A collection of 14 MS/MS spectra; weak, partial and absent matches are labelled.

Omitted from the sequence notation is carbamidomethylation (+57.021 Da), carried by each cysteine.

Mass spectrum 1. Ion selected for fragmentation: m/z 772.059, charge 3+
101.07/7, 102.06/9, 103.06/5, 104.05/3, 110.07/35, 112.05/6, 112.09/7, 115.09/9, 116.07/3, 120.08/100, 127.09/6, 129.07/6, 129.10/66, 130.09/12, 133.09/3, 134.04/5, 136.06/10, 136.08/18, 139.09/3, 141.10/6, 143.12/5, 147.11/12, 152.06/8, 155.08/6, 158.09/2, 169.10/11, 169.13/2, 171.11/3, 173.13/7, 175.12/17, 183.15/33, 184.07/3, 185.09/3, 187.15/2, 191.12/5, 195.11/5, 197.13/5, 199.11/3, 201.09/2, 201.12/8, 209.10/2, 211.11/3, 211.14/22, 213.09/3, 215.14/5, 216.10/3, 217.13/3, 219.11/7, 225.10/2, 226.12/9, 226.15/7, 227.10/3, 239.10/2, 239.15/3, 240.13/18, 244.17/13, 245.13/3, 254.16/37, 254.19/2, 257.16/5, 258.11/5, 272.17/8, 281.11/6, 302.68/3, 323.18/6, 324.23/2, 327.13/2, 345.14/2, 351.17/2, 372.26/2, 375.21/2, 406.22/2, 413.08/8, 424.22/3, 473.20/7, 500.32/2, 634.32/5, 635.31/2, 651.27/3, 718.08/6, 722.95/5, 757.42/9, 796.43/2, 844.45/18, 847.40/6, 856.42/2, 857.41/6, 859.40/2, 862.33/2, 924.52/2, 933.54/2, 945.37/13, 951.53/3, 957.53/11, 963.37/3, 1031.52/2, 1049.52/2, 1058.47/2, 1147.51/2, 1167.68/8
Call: RPS[+79.9663]T[+79.9663]FLTLAPIISGAEQKPK (0.98)
Ion assignments:
147.11	y1
244.17	y2
372.26	y3
500.32	y4
757.42	y7
844.45	y8
957.53	y9
1167.68	y11
254.16	b2
862.33	b6
963.37	b7
1147.51	b9
129.10	y1-H2O
130.09	y1-NH3
226.15	y2-H2O
323.18	b3-H3PO4
651.27	b5-H3PO4
945.37	b7-H2O
1049.52	b9-H3PO4
216.10	internal SGA
258.11	internal GAE
324.23	internal PII
345.14	internal SGAE
101.07	imm Q
102.06	imm E
112.09	imm R-NH3
120.08	imm F

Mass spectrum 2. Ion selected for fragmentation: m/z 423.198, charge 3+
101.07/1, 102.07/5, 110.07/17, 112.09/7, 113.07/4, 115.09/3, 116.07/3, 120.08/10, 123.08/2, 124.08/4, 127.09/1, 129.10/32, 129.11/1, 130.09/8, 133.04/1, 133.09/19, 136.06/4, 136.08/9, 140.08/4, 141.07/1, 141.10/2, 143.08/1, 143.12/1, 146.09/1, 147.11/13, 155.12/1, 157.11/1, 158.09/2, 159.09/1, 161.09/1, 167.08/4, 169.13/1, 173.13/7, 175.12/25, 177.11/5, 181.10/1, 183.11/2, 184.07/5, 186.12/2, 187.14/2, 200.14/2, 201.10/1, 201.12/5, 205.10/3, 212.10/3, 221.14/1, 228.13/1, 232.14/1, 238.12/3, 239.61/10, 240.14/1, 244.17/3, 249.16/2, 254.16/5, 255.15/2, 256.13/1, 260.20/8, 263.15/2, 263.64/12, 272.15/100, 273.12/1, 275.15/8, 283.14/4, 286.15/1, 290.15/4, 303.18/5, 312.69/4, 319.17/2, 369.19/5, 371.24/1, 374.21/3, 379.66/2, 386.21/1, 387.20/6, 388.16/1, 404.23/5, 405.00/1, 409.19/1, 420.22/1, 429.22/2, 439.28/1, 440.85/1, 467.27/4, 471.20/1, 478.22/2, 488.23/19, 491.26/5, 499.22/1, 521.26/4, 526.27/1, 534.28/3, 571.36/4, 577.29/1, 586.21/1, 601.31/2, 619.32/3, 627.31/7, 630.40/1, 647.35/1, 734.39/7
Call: KGS[+79.9663]IGSDPRDR (0.55) / KGSIGS[+79.9663]DPRDR (0.45)
Too few site-determining ions to place the modification firmly.
Ion assignments for the first candidate:
175.12	y1
290.15	y2
272.15	y4^2
186.12	b2
157.11	y1-H2O
158.09	y1-NH3
273.12	y2-NH3
429.22	y3-NH3
526.27	y4-NH3
263.15	y4-H2O^2
263.64	y4-NH3^2
521.26	y10-H3PO4^2
255.15	b3-H3PO4
627.31	b7-H3PO4
369.19	internal DPR
112.09	imm R-NH3
129.11	imm R

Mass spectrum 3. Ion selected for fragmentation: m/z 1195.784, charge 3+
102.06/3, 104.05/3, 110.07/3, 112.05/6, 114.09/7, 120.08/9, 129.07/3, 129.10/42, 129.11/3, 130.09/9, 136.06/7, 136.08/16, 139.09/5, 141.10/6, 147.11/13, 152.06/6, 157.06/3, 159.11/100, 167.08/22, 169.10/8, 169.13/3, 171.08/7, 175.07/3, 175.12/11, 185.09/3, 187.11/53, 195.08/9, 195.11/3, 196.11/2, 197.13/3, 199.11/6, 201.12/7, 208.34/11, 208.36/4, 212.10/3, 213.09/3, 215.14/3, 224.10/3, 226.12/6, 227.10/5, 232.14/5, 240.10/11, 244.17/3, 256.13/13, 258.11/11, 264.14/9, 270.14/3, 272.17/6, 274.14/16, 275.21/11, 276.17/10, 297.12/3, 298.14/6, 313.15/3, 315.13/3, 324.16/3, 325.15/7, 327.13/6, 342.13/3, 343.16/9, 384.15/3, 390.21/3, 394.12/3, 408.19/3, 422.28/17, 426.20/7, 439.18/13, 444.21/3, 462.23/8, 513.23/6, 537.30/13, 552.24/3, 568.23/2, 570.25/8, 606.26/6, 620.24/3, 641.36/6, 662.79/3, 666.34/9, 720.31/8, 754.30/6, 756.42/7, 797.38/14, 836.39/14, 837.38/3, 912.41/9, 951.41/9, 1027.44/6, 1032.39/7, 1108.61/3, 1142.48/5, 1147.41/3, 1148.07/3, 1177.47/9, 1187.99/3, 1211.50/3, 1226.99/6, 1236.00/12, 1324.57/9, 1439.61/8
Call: SVSSTSGMLS[+79.9663]PPEDEGEYDDLS[+79.9663]DDDMEDFKK (0.75) / SVSSTS[+79.9663]GMLSPPEDEGEYDDLS[+79.9663]DDDMEDFKK (0.20)
Too few site-determining ions to place the modification firmly.
Ion assignments for the first candidate:
147.11	y1
275.21	y2
422.28	y3
537.30	y4
666.34	y5
797.38	y6
912.41	y7
1027.44	y8
187.11	b2
274.14	b3
1211.50	b12
129.10	y1-H2O
130.09	y1-NH3
1324.57	y11-H3PO4
662.79	y11-H3PO4^2
1439.61	y12-H3PO4
720.31	y12-H3PO4^2
1236.00	y21-H3PO4^2
169.10	b2-H2O
256.13	b3-H2O
343.16	b4-H2O
444.21	b5-H2O
159.11	a2
157.06	internal SS-H2O
175.07	internal SS
195.11	internal PP
199.11	internal PE-CO
227.10	internal PE
276.17	internal FK
324.16	internal PPE
342.13	internal PED
394.12	internal YDD
439.18	internal PPED
568.23	internal PPEDE
102.06	imm E
104.05	imm M
120.08	imm F
136.08	imm Y

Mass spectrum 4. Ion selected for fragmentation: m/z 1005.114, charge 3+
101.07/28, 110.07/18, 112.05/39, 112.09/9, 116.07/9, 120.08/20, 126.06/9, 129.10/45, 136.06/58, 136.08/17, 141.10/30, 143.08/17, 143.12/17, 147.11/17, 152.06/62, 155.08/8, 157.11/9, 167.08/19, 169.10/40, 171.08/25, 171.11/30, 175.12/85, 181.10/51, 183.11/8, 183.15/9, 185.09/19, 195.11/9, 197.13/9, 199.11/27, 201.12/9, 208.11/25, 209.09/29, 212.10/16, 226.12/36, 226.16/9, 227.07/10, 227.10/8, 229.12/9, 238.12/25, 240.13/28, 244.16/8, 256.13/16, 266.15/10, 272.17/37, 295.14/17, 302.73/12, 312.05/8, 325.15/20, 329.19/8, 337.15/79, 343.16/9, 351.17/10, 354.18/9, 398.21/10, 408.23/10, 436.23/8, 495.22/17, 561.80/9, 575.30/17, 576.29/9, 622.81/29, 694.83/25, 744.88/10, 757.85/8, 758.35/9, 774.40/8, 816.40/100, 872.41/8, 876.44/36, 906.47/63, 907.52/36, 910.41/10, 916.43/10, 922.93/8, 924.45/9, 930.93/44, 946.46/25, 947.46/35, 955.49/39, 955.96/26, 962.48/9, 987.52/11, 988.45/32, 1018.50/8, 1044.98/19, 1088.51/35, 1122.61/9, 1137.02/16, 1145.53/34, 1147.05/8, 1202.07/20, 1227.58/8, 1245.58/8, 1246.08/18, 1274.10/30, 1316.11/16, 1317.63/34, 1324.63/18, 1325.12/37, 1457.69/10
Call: ST[+79.9663]PTGSLNSLDNDGSVGSPEQQNYGRPR (0.75) / S[+79.9663]TPTGSLNSLDNDGSVGSPEQQNYGRPR (0.25)
Too few site-determining ions to place the modification firmly.
Ion assignments for the first candidate:
175.12	y1
272.17	y2
622.81	y10^2
694.83	y12^2
816.40	y15^2
930.93	y17^2
988.45	y18^2
1044.98	y19^2
1088.51	y20^2
1145.53	y21^2
1202.07	y22^2
1245.58	y23^2
1274.10	y24^2
1324.63	y25^2
157.11	y1-H2O
1227.58	y10-NH3
1137.02	y21-NH3^2
1316.11	y25-NH3^2
171.08	b2-H3PO4
238.12	internal PTG-H2O
256.13	internal PTG
343.16	internal LDN
101.07	imm Q
112.09	imm R-NH3
136.08	imm Y
1246.08	y23^2 iso1

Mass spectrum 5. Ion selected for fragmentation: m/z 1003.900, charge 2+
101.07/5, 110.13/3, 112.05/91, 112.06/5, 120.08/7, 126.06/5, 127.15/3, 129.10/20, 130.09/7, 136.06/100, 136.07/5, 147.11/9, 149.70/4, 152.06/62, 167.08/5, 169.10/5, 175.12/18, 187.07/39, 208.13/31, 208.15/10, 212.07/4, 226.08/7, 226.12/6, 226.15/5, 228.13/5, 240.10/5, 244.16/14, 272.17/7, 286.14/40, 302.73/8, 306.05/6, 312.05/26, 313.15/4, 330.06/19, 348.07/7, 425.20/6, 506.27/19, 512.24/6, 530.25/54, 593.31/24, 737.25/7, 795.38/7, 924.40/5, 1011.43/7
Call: DAVINNSS[+79.9663]DSESDSPYAR (0.50) / DAVINNS[+79.9663]SDSESDSPYAR (0.35) / DAVINNSSDS[+79.9663]ESDSPYAR (0.05)
Too few site-determining ions to place the modification firmly.
Ion assignments for the first candidate:
175.12	y1
506.27	y4
593.31	y5
795.38	y7
924.40	y8
1011.43	y9
187.07	b2
286.14	b3
136.07	imm Y

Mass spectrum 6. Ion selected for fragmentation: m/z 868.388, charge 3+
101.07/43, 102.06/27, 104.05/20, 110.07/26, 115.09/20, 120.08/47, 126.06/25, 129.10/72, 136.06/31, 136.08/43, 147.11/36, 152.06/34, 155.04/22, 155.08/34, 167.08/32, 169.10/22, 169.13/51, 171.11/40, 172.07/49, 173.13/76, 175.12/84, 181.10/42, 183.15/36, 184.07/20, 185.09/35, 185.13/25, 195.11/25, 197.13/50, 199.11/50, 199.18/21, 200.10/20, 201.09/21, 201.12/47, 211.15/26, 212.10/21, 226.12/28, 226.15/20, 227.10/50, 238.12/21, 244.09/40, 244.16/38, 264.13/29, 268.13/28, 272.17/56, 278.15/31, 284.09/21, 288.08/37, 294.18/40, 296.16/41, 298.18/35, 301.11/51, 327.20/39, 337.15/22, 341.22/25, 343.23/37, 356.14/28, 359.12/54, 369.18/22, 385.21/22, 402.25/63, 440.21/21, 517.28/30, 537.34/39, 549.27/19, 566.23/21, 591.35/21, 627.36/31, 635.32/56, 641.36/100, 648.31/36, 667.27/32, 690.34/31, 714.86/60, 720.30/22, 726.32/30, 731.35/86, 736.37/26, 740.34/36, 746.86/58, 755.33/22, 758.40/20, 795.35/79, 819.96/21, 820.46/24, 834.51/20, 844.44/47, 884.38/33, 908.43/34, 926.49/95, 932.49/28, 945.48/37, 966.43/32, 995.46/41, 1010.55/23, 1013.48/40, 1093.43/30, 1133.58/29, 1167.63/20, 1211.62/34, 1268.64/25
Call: SIS[+79.9663]PSHTGYTPPTSTTLM[+15.9949]MDNLR (0.50) / SISPS[+79.9663]HTGYTPPTSTTLM[+15.9949]MDNLR (0.20) / SISPSHT[+79.9663]GYTPPTSTTLM[+15.9949]MDNLR (0.10) / SISPSHTGYT[+79.9663]PPTSTTLM[+15.9949]MDNLR (0.05) / something unlisted (0.15)
Too few site-determining ions to place the modification firmly.
Ion assignments for the first candidate:
175.12	y1
402.25	y3
517.28	y4
648.31	y5
795.35	y6
908.43	y7
746.86	y13^2
201.12	b2
731.35	y6-CH4SO
844.44	y7-CH4SO
945.48	y8-CH4SO
714.86	y13-CH4SO^2
1013.48	b10-H3PO4
1093.43	b10-H2O
173.13	a2
104.05	imm M
110.07	imm H
136.08	imm Y

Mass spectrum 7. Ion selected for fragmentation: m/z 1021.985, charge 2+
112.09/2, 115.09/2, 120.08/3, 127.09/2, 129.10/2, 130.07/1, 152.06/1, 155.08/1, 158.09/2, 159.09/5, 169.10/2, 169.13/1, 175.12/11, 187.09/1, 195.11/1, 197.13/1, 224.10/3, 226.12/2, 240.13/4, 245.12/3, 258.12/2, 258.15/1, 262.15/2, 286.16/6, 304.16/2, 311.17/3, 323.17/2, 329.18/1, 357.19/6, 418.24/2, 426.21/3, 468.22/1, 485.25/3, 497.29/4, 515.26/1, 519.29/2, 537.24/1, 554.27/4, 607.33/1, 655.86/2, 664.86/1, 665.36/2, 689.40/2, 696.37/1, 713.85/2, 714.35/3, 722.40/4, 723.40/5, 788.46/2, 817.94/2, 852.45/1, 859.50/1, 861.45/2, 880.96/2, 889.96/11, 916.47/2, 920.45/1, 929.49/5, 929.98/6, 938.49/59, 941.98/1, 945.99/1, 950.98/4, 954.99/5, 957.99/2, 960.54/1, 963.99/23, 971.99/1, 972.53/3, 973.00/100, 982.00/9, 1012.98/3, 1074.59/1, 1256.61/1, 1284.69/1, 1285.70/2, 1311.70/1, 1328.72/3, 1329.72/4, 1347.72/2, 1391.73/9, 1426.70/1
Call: S[+79.9663]PGSSRPGYNTAVGLTGVSR (0.98)
Ion assignments:
175.12	y1
262.15	y2
418.24	y4
519.29	y5
689.40	y7
788.46	y8
859.50	y9
960.54	y10
1074.59	y11
1391.73	y14
696.37	y14^2
817.94	y16^2
861.45	y17^2
889.96	y18^2
938.49	y19^2
158.09	y1-NH3
245.12	y2-NH3
852.45	y17-H2O^2
880.96	y18-H2O^2
929.49	y19-H2O^2
929.98	y19-NH3^2
224.10	b3-H3PO4
554.27	b6-H3PO4
1256.61	b13-H3PO4
1426.70	b15-H3PO4
713.85	b15-H3PO4^2
973.00	precursor-H3PO4^2
1012.98	precursor-H2O^2
127.09	internal PG-CO
155.08	internal PG
240.13	internal TGV-H2O
258.15	internal TGV
329.18	internal TAVG
485.25	internal PGSSR
112.09	imm R-NH3
714.35	b15-H3PO4^2 iso1

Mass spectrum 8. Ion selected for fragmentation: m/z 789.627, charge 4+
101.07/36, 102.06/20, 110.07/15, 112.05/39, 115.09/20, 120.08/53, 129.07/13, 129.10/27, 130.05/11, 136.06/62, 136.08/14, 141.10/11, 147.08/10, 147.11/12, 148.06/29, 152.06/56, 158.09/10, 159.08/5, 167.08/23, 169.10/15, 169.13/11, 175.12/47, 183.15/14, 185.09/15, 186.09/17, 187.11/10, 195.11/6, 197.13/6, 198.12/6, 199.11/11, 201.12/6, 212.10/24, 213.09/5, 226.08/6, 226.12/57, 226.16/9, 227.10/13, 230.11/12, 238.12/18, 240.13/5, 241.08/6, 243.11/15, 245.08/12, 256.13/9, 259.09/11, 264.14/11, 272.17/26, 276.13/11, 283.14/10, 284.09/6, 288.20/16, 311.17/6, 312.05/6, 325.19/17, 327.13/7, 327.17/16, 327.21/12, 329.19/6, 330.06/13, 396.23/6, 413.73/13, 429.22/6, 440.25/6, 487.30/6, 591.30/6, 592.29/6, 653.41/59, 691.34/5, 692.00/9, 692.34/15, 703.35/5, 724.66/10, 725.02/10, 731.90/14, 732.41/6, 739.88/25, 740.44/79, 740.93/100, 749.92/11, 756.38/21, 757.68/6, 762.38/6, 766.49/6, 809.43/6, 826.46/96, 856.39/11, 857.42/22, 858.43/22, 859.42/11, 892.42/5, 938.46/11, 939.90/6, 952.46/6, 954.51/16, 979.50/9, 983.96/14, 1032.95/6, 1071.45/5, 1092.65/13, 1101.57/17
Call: QGDAQPRS[+79.9663]PAQSPQVNQGQFQPNQAQIR (0.55) / QGDAQPRSPAQS[+79.9663]PQVNQGQFQPNQAQIR (0.35)
Too few site-determining ions to place the modification firmly.
Ion assignments for the first candidate:
175.12	y1
288.20	y2
487.30	y4
826.46	y7
413.73	y7^2
954.51	y8
1101.57	y9
952.46	y25^3
186.09	b2
809.43	y7-NH3
756.38	y13-NH3^2
284.09	b3-NH3
101.07	a1
158.09	a2
325.19	internal PQV
120.08	imm F

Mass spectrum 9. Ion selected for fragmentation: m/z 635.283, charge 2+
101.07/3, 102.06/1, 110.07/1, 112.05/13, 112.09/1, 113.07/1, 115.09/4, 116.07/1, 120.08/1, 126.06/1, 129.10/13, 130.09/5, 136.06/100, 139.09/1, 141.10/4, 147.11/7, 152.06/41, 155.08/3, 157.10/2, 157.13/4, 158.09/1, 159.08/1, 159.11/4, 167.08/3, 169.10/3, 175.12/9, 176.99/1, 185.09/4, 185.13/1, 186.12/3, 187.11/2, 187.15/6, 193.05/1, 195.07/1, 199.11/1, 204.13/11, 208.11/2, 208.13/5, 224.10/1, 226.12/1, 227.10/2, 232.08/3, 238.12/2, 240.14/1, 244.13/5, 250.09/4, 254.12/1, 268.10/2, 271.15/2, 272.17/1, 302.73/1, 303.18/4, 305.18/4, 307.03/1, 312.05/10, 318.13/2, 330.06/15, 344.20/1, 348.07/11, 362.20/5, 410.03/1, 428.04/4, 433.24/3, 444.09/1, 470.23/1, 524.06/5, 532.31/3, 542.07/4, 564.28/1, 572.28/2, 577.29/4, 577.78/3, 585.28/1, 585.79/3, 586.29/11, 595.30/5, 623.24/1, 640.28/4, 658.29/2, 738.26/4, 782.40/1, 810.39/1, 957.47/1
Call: NRS[+79.9663]NADVAGTGK (0.99)
Ion assignments:
147.11	y1
204.13	y2
305.18	y3
362.20	y4
433.24	y5
532.31	y6
271.15	b2
623.24	b5
738.26	b6
129.10	y1-H2O
130.09	y1-NH3
186.12	y2-H2O
187.11	y2-NH3
344.20	y4-H2O
254.12	b2-NH3
640.28	b6-H3PO4
810.39	b8-H3PO4
586.29	precursor-H3PO4^2
112.09	imm R-NH3

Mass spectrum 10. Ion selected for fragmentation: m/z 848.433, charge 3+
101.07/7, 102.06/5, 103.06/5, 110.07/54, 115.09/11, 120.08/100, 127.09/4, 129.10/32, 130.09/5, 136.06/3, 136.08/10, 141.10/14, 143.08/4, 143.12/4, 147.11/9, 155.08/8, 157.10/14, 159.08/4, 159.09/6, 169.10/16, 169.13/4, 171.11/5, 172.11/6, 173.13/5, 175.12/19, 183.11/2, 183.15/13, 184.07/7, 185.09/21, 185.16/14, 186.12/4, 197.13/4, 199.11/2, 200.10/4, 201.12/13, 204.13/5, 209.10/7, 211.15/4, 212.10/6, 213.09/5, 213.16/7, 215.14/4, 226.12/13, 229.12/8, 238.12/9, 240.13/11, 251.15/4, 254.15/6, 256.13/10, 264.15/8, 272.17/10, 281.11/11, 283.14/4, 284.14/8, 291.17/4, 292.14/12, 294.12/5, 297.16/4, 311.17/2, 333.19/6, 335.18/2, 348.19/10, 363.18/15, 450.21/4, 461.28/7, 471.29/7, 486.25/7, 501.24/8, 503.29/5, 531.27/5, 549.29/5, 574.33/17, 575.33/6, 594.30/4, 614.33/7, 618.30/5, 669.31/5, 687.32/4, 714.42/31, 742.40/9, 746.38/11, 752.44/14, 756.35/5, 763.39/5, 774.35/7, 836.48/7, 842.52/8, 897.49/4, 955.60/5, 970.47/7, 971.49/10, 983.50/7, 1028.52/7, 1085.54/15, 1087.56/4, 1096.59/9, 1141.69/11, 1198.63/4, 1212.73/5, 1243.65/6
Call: SPAPGHASS[+79.9663]PAPGHASVIKPGVLGSGK (0.65) / SPAPGHAS[+79.9663]SPAPGHASVIKPGVLGSGK (0.30)
Too few site-determining ions to place the modification firmly.
Ion assignments for the first candidate:
147.11	y1
204.13	y2
291.17	y3
348.19	y4
461.28	y5
714.42	y8
842.52	y9
955.60	y10
1141.69	y12
1212.73	y13
752.44	y16^2
836.48	y18^2
763.39	y24^3
185.09	b2
256.13	b3
618.30	b7
129.10	y1-H2O
130.09	y1-NH3
186.12	y2-H2O
1087.56	y23-NH3^2
238.12	b3-H2O
687.32	b8-H2O
774.35	b9-H3PO4
157.10	a2
226.12	internal APG
254.15	internal PGV
292.14	internal PGH
363.18	internal APGH
450.21	internal PGHAS
531.27	internal PAPGHA
110.07	imm H

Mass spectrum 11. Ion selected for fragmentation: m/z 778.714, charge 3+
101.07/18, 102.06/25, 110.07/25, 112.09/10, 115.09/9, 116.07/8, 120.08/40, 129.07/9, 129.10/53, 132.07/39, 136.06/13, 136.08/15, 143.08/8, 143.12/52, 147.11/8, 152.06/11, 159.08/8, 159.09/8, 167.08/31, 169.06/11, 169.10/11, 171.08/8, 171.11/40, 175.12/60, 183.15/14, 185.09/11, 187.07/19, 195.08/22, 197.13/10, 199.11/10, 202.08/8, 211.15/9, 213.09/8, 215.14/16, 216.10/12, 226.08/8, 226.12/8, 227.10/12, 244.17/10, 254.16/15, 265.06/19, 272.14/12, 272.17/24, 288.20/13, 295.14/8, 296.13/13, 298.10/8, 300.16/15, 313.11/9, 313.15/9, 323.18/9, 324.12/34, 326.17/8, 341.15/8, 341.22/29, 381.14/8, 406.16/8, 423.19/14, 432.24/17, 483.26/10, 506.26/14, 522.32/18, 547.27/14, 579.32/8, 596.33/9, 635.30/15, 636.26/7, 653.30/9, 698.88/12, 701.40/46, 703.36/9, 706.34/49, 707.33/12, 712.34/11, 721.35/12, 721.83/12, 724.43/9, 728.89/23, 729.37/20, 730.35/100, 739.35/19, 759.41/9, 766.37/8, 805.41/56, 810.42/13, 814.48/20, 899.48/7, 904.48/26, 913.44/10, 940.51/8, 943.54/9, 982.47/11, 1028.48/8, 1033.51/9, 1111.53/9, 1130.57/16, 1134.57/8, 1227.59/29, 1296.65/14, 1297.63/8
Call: DTKPTNGLLPS[+79.9663]PEVVAETTER (0.80) / DTKPT[+79.9663]NGLLPSPEVVAETTER (0.05) / something unlisted (0.15)
Too few site-determining ions to place the modification firmly.
Ion assignments for the first candidate:
175.12	y1
506.26	y4
635.30	y5
706.34	y6
805.41	y7
904.48	y8
1033.51	y9
1130.57	y10
940.51	b9
1296.65	y12-H3PO4
707.33	b13-NH3^2
102.06	imm E
112.09	imm R-NH3

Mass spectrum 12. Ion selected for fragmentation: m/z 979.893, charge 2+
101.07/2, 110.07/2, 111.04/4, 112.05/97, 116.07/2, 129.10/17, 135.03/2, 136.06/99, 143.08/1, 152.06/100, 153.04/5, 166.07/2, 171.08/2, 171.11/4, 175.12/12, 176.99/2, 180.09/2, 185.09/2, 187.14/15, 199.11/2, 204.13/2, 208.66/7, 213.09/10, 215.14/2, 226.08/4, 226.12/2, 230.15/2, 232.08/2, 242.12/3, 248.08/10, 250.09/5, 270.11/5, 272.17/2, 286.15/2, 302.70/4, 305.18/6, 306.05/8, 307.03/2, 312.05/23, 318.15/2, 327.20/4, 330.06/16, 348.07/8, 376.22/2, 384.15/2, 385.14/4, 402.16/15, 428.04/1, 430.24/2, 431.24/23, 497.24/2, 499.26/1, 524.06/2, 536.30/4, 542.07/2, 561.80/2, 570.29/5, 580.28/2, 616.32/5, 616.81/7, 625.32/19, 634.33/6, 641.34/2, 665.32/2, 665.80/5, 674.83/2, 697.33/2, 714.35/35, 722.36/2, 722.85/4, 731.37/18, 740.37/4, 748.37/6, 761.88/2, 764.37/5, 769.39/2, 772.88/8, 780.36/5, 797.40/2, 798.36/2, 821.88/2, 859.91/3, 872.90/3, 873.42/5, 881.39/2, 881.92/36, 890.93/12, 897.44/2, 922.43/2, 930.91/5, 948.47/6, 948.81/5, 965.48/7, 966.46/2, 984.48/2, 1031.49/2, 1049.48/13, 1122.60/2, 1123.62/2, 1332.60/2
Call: S[+79.9663]MTPDQRPAT[+79.9663]PADQQR (0.55) / SMT[+79.9663]PDQRPAT[+79.9663]PADQQR (0.35)
Too few site-determining ions to place the modification firmly.
Ion assignments for the first candidate:
175.12	y1
431.24	y3
714.35	y6
780.36	y13^2
286.15	y2-NH3
697.33	y6-NH3
797.40	y7-H3PO4
965.48	y9-H3PO4
625.32	y11-H3PO4^2
665.32	y11-H2O^2
665.80	y11-NH3^2
731.37	y13-H3PO4^2
821.88	y14-H2O^2
798.36	b7-H3PO4
966.46	b9-H3PO4
930.91	precursor-H3PO4^2
101.07	imm Q

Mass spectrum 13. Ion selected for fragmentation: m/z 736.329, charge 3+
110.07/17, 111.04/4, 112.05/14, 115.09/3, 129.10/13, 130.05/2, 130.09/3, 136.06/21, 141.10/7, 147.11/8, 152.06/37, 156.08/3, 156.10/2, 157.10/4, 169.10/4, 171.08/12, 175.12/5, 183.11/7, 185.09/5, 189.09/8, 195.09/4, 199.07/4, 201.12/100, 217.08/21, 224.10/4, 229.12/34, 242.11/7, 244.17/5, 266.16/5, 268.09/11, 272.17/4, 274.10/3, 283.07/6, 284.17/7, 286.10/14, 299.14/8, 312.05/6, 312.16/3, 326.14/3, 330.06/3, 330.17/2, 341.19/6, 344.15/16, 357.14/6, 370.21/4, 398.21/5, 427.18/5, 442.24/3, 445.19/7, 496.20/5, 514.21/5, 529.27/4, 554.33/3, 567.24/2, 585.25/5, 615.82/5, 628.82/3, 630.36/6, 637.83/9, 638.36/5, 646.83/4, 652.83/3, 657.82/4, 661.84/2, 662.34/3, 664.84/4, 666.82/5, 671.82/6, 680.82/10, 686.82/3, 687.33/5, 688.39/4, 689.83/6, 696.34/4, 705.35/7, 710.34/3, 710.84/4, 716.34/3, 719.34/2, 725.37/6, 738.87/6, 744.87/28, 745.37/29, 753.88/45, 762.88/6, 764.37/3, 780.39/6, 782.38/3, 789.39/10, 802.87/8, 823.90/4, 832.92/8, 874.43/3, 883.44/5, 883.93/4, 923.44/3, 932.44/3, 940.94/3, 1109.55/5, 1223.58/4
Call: DLDTSAPSGGVGGGRPSS[+79.9663]STGHK (0.55) / DLDTSAPSGGVGGGRPS[+79.9663]SSTGHK (0.40)
Too few site-determining ions to place the modification firmly.
Ion assignments for the first candidate:
147.11	y1
284.17	y2
341.19	y3
442.24	y4
529.27	y5
802.87	y17^2
229.12	b2
344.15	b3
445.19	b4
129.10	y1-H2O
130.09	y1-NH3
266.16	y2-H2O
782.38	y8-H3PO4
567.24	y11-NH3^2
1109.55	y12-H3PO4
661.84	y15-H3PO4^2
705.35	y16-H3PO4^2
753.88	y17-H3PO4^2
789.39	y18-H3PO4^2
832.92	y19-H3PO4^2
883.44	y20-H3PO4^2
940.94	y21-H3PO4^2
326.14	b3-H2O
427.18	b4-H2O
585.25	b6-H2O
201.12	a2
224.10	internal PSG-H2O
242.11	internal PSG
299.14	internal PSGG
312.16	internal LDT-H2O
330.17	internal LDT
398.21	internal PSGGV
110.07	imm H

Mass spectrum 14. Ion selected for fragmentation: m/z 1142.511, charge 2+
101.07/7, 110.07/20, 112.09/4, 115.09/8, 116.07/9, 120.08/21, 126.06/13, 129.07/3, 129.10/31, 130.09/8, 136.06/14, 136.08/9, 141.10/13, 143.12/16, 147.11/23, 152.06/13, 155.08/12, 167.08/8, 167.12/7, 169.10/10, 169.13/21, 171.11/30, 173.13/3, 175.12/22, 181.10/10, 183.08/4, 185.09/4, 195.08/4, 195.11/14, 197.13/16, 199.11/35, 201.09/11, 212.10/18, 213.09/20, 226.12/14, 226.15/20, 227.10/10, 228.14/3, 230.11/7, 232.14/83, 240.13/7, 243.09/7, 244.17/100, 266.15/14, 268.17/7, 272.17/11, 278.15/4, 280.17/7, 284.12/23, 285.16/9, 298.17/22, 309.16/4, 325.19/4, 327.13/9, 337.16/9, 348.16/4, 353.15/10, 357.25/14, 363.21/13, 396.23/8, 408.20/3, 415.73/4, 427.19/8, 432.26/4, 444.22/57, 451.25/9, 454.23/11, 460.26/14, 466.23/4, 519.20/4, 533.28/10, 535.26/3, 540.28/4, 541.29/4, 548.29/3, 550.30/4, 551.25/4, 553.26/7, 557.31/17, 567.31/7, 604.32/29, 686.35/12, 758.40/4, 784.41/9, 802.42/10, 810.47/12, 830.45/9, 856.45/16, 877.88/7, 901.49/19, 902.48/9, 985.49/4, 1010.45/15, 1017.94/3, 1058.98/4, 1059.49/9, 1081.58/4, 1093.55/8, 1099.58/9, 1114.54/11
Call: GLNPDASLS[+79.9663]PSSST[+79.9663]PNLEIPK (0.40) / GLNPDASLS[+79.9663]PSSS[+79.9663]TPNLEIPK (0.15) / GLNPDAS[+79.9663]LSPSSST[+79.9663]PNLEIPK (0.05) / something unlisted (0.40)
Too few site-determining ions to place the modification firmly.
Ion assignments for the first candidate:
147.11	y1
244.17	y2
357.25	y3
810.47	y7
171.11	b2
285.16	b3
129.10	y1-H2O
130.09	y1-NH3
226.15	y2-H2O
551.25	b6-NH3
143.12	a2

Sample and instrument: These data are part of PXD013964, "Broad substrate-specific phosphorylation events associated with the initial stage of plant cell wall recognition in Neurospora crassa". Sample origin: Neurospora crassa. Enzymatic digestion was performed using trypsin. Instrument: Q Exactive.